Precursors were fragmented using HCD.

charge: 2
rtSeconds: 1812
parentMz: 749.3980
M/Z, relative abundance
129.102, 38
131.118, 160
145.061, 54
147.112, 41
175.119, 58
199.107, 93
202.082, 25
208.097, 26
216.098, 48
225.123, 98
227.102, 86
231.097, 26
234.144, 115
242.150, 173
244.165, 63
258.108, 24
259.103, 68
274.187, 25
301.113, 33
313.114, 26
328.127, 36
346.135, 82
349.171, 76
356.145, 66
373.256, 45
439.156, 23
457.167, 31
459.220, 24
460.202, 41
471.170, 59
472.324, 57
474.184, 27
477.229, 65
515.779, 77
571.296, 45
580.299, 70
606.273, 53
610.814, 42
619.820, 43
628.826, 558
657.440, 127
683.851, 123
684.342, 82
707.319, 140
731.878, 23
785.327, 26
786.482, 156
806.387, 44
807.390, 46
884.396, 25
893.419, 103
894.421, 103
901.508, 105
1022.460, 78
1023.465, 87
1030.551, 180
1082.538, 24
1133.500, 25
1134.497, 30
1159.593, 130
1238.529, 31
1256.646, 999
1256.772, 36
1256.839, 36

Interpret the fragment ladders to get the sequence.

The neutral mass is 1496.781 Da for the 2+ precursor at m/z 749.3980.

y ladder, read from the C-terminal end, beginning with water plus a proton (19.018):
y1 175.119: +156.101 = R
y2 274.187: +99.068 = V
y3 373.256: +99.069 = V
y4 472.324: +99.068 = V
y6 657.440: +185.116 = a gap that may be G + K (this step gives no order)
y7 786.482: +129.042 = E
y8 901.508: +115.026 = D
y9 1030.551: +129.043 = E
y10 1159.593: +129.042 = E
y11 1256.646: +97.053 = P
Whole peptide (MH+) minus the last y ion: 241.14 = a gap that may be L/I + Q (this step gives no order)

That gives [241.14 Da]PEEDE[185.116 Da]VVVR; these steps do not settle the rest.

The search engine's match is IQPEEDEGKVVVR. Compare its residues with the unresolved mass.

IQ accounts for the 241.14 gap (calc. 241.143).
GK accounts for the 185.116 gap (calc. 185.116).
Calculated mass 1496.783 Da; observed 1496.781 Da.

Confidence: 99%
Matched peaks: [(1256.646, "y11"), (628.826, "y11²⁺"), (1030.551, "y9"), (242.150, "b2"), (786.482, "y7"), (1159.593, "y10"), (657.440, "y6"), (683.851, "y12-H2O²⁺"), (901.508, "y8"), (225.123, "b2-NH3"), (199.107, "internal PE-CO"), (227.102, "internal PE"), (684.342, "y12-NH3²⁺"), (515.779, "y9²⁺"), (580.299, "y10²⁺"), (356.145, "internal PEE"), (471.170, "internal PEED"), (175.119, "y1"), (472.324, "y4"), (373.256, "y3"), (571.296, "y10-H2O²⁺"), (619.820, "y11-H2O²⁺"), (274.187, "y2")]